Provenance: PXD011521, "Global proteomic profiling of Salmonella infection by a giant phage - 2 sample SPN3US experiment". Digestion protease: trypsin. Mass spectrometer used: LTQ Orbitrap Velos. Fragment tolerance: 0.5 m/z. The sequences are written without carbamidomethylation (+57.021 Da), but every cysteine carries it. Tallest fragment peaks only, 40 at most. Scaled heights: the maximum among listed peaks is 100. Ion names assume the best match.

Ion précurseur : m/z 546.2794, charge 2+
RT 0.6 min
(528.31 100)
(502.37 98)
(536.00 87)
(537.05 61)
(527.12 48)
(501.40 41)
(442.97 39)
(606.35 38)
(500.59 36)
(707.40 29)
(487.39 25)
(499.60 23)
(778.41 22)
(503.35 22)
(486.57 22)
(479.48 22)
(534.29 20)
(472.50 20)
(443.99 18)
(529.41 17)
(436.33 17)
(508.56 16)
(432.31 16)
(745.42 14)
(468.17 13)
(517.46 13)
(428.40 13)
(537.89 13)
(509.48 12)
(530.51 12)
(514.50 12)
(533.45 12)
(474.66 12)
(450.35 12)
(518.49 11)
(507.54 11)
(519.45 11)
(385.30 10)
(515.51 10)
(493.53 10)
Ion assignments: b4 = 385.30 | y3 = 436.33 | y5 = 606.35 | y6 = 707.40 | y7 = 778.41
Hits:
- EAIATGLCTR, 90%
Calculated mass: 1090.5441 Da
Share of listed intensity explained: 11%
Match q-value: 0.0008
Residues whose order the peaks leave open: E1-I3, G6-L7, C8-R10